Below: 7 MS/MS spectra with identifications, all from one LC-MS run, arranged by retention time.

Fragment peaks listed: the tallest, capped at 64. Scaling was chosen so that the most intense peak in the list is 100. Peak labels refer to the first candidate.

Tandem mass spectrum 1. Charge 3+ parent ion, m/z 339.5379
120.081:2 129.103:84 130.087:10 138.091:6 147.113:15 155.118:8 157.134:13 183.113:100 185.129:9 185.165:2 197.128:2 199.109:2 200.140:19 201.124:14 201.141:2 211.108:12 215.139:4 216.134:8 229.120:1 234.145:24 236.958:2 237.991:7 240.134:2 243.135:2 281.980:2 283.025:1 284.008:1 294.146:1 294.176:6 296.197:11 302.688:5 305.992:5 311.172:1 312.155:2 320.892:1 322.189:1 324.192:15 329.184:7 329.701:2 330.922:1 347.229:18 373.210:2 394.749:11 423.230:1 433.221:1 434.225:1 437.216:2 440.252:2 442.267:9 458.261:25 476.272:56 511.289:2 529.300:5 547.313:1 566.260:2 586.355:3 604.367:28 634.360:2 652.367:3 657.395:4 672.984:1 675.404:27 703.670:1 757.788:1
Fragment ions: y1+ +K 147.113, y2+ +S 234.145, y3+ +L 347.229, y4+ +E 476.272, y5+ +K 604.367, y5++ 302.688, y6+ +A 675.404, y7++ +I 394.749, b2+ +EV 229.120, y1-H2O+ 129.103, y1-NH3+ 130.087, y2-H2O+ 216.134, y4-H2O+ 458.261, y5-H2O+ 586.355, y5-NH3++ 294.176, y6-H2O+ 657.395, b2-H2O+ 211.108, b3-H2O+ 324.192, b6-H2O+ 652.367, a2+ 201.124, internal IA-CO 157.134, internal IA 185.129, internal AK 200.140, internal EL-CO 215.139, internal EL 243.135, internal AKE-H2O 311.172, internal AKE 329.184, internal IAKE 442.267, internal AK isotope 201.141
Assignment: EVIAKELSK (prob. 99%)
Elemental formula: C45H81N11O15; Precursor error: +0.5 ppm; Protein: E3 SUMO-protein ligase ZBED1 (ZBED1, O96006); Precursor neutral mass: 1015.592 Da

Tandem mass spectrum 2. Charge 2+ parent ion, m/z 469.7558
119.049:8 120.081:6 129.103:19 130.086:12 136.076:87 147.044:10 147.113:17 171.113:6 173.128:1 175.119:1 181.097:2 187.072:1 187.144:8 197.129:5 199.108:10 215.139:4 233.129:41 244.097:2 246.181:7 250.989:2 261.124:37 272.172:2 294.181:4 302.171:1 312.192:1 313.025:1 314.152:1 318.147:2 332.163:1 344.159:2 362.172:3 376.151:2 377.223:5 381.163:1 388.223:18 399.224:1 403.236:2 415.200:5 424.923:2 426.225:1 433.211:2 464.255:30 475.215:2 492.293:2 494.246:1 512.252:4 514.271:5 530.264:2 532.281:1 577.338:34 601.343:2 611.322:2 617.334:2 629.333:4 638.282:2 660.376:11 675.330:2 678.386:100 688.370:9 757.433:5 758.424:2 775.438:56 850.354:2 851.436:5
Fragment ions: y1+ +K 147.113, y2+ +V 246.181, y3+ +M 377.223, y4+ +S 464.255, y5+ +I 577.338, y6+ +T 678.386, y7+ +P 775.438, y7++ 388.223, b2+ +YP 261.124, b3+ +T 362.172, y1-H2O+ 129.103, y1-NH3+ 130.086, y6-H2O+ 660.376, y7-H2O+ 757.433, b3-H2O+ 344.159, a2+ 233.129, internal PT-CO 171.113, internal PT-H2O 181.097, internal TI-CO 187.144, internal TI-H2O 197.129, internal PT 199.108, internal TI 215.139, internal PTI-H2O 294.181, internal TIS 302.171, internal PTI 312.192, internal ISM-H2O 314.152, internal SMV 318.147, internal ISM 332.163, internal PTIS 399.224, internal TISM 433.211, internal PTISM 530.264, internal PTISMV 629.333, Y immonium 136.076
Assignment: YPTISMVK (prob. 99%)
Elemental formula: C43H71N9O12S; Precursor error: +2.9 ppm; Protein: E3 SUMO-protein ligase ZBED1 (ZBED1, O96006); Precursor neutral mass: 937.497 Da

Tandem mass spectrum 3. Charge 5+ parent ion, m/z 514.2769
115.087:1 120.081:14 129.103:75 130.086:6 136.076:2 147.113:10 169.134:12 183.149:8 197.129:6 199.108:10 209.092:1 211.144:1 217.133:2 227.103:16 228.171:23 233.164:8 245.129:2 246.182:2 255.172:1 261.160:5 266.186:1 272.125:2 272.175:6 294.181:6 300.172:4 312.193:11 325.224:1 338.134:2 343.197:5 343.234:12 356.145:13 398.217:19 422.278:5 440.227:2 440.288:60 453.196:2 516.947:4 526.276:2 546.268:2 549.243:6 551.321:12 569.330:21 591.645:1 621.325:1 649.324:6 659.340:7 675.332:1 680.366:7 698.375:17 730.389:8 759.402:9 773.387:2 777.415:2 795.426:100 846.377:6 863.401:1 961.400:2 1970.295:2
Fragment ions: y1+ +K 147.113, y2+ +V 246.182, y3+ +P 343.234, y4+ +P 440.288, y5+ +E 569.330, y6+ +E 698.375, y7+ +P 795.426, y7++ 398.217, b2+ +VK 228.171, b3+ +D 343.197, b14+++ 526.276, b16+++ +PV 591.645, y1-H2O+ 129.103, y1-NH3+ 130.086, y3-H2O+ 325.224, y4-H2O+ 422.278, y5-H2O+ 551.321, y6-H2O+ 680.366, y7-H2O+ 777.415, b2-NH3+ 211.144, internal PV-CO 169.134, internal PV 197.129, internal PE-CO 199.108, internal PE-H2O 209.092, internal FP-CO 217.133, internal PE 227.103, internal IF-CO 233.164, internal FP 245.129, internal IF 261.160, internal PVP 294.181, internal PEE-H2O 338.134, internal PEE 356.145, internal PEEP 453.196, internal PVPEEP 649.324, F immonium 120.081, Y immonium 136.076
Assignment: VKDGGYRPAEDKIFPVPEEPPVK (prob. 90%)
Elemental formula: C118H183N29O35; Precursor error: +1.9 ppm; Protein: E3 SUMO-protein ligase ZBED1 (ZBED1, O96006); Precursor neutral mass: 2566.348 Da

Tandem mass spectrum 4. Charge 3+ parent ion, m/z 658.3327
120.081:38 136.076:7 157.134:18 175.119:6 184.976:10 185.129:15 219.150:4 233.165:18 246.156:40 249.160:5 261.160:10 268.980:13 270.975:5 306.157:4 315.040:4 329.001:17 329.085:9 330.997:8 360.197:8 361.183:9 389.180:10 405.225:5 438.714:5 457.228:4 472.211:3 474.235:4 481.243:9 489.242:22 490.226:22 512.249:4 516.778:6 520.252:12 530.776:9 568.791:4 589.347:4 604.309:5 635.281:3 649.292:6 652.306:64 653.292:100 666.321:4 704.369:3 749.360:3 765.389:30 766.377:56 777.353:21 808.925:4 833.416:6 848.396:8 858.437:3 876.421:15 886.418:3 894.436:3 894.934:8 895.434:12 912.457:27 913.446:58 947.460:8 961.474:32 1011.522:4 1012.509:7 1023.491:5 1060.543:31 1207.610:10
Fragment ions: y1+ +R 175.119, y2+ +A 246.156, y3+ +N[Deamidated] 361.183, y4+ +E 490.226, y5+ +Y 653.292, y6+ +L 766.377, y7+ +F 913.446, y7++ 457.228, y8+ +V 1012.509, y15++ 894.934, b2+ +LA 185.129, b6+ 589.347, b7+ +D 704.369, b8+ +E 833.416, b9+ +Q 961.474, b9++ 481.243, b10+ +V 1060.543, b10++ 530.776, b11+ +F 1207.610, b11++ 604.309, y4-H2O+ 472.211, y5-H2O+ 635.281, y7-H2O+ 895.434, y15-NH3++ 886.418, a2+ 157.134, internal FL-CO 233.165, internal FL 261.160, internal PAH 306.157, internal PAHV 405.225, internal PAHVD 520.252, internal PAHVDE 649.292, F immonium 120.081, Y immonium 136.076
Assignment: LAPAHVDEQVFLYEN[Deamidated]AR (prob. 99%)
Elemental formula: C89H133N23O28; Precursor error: +3.7 ppm; Protein: E3 SUMO-protein ligase ZBED1 (ZBED1, O96006); Precursor neutral mass: 1971.976 Da

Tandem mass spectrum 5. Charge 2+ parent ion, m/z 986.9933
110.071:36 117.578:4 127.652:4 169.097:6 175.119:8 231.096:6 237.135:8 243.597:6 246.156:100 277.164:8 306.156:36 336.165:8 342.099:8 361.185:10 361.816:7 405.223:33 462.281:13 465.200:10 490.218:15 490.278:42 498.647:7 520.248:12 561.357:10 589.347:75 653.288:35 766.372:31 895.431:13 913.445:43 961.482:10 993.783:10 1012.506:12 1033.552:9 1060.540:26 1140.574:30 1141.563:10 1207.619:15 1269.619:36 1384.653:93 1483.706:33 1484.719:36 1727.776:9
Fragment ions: y1+ +R 175.119, y2+ +A 246.156, y3+ +N[Deamidated] 361.185, y4+ +E 490.218, y5+ +Y 653.288, y6+ +L 766.372, y7+ +F 913.445, y8+ +V 1012.506, y9+ +Q 1140.574, y10+ +E 1269.619, y11+ +D 1384.653, y12+ +V 1483.706, b5+ 490.278, b6+ +V 589.347, b9+ +DEQ 961.482, b10+ +V 1060.540, b11+ +F 1207.619, y7-H2O+ 895.431, a5+ 462.281, internal AP 169.097, internal HV 237.135, internal PAH 306.156, internal PAHV 405.223, H immonium 110.071, y12+ isotope 1484.719
Assignment: LAPAHVDEQVFLYEN[Deamidated]AR (prob. 99%)
Elemental formula: C89H133N23O28; Precursor error: +1.5 ppm; Protein: E3 SUMO-protein ligase ZBED1 (ZBED1, O96006); Precursor neutral mass: 1971.972 Da

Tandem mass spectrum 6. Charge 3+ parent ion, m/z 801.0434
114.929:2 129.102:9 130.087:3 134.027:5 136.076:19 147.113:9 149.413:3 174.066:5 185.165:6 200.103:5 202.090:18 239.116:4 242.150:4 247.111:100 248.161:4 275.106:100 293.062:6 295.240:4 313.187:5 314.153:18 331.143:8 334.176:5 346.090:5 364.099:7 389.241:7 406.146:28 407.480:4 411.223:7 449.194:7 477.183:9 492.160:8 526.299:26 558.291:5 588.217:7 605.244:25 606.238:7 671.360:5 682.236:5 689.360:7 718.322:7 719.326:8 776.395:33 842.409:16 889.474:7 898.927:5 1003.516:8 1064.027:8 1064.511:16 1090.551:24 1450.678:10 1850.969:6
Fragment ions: y1+ +K 147.113, y3+ +LE 389.241, y4+ +H 526.299, y5+ +Y 689.360, y6+ +S 776.395, y7+ +L 889.474, y8+ +N 1003.516, y9+ +S 1090.551, y15++ 842.409, y16++ +I 898.927, y19++ +MAQ[Deamidated] 1064.511, b5+ 605.244, b6+ +I 718.322, y1-H2O+ 129.102, y1-NH3+ 130.087, y5-H2O+ 671.360, b5-NH3+ 588.217, internal C[Carbamidomethyl]MAQ[Deamidated] 492.160, Y immonium 136.076
Assignment: IC[Carbamidomethyl]MAQ[Deamidated]IAYSGNTSNLSYHLEK (prob. 98%)
Elemental formula: C103H161N27O35S2; Precursor error: -0.3 ppm; Protein: E3 SUMO-protein ligase ZBED1 (ZBED1, O96006); Precursor neutral mass: 2400.108 Da

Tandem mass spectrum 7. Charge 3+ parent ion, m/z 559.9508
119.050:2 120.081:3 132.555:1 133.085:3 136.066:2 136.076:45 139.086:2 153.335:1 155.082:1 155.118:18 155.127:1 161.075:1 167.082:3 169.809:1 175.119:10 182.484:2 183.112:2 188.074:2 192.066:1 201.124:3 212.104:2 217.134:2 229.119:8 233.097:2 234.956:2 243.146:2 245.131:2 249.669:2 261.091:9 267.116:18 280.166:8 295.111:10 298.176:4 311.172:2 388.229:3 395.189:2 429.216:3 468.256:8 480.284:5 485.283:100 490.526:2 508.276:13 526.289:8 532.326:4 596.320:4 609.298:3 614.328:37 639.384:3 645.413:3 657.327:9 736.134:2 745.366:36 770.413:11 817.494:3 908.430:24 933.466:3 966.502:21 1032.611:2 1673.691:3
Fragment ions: y1+ +R 175.119, y3+ +NV 388.229, y4+ +P 485.283, y4++ 243.146, y5+ +E 614.328, y6+ +M 745.366, y7+ +Y 908.430, b2+ +ID 229.119, b5+ +IPS 526.289, b7+ +LM 770.413, b8+ +Y 933.466, y4-NH3+ 468.256, y5-H2O+ 596.320, b5-H2O+ 508.276, a2+ 201.124, internal PN 212.104, internal ME-CO 233.097, internal LM 245.131, internal ME 261.091, internal MY-CO 267.116, internal IPS-H2O 280.166, internal MY 295.111, internal IPS 298.176, internal PNV 311.172, internal PSLM 429.216, Y immonium 136.076
Assignment: IDIPSLMYMEPNVR (prob. 98%)
Elemental formula: C74H120N18O22S2; Precursor error: +2.4 ppm; Protein: Hydroperoxide isomerase ALOXE3 (ALOXE3, Q9BYJ1); Precursor neutral mass: 1676.831 Da

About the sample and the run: Source species: Homo sapiens. Proteins were proteolysed with trypsin. Peptide fragmentation: HCD.